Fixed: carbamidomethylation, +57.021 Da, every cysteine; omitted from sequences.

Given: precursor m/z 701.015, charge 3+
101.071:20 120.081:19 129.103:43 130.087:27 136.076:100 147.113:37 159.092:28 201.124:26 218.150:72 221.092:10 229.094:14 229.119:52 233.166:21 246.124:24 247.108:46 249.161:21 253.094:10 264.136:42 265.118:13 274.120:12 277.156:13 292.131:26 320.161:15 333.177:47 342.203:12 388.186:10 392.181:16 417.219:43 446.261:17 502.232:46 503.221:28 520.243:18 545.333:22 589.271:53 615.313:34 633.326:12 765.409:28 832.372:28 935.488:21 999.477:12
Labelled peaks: y1 +K (147.11), y2 +A (218.15), y3 +D (333.18), y4 +I (446.26), y5 +V (545.33), y7 +GY (765.41), y9 +SM(ox) (999.48), b2 +QY (292.13), b4 +ID (520.24), b5 +L (633.33), y1-H2O (129.10), y1-NH3 (130.09), y2-NH3 (201.12), y9-CH4SO (935.49), b2-H2O (274.12), b3-NH3 (388.19), b4-H2O (502.23), b4-NH3 (503.22), b5-H2O (615.31), a1 (101.07), a2 (264.14), int GY (221.09), int NN (229.09), int ID (229.12), int YI-CO (249.16), int YI (277.16), int GYV (320.16), int IDL (342.20), int YID (392.18), Imm-Y (136.08)
Proposed peptide: QYIDLINNQSM(ox)GYVIDAK
Estimated probability: 0.99
Modifications: oxidation on M11
Formula: C92H145N23O31S
Calculated mass: 2100.0198 Da
Intensity explained: 75%
Backbone bonds with an ion: 10 of 17
Measured neutral mass: 2100.023 Da

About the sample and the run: Sample details: material: cell pellet. Digest: trypsin. The experiment used Q Exactive as its mass spectrometer.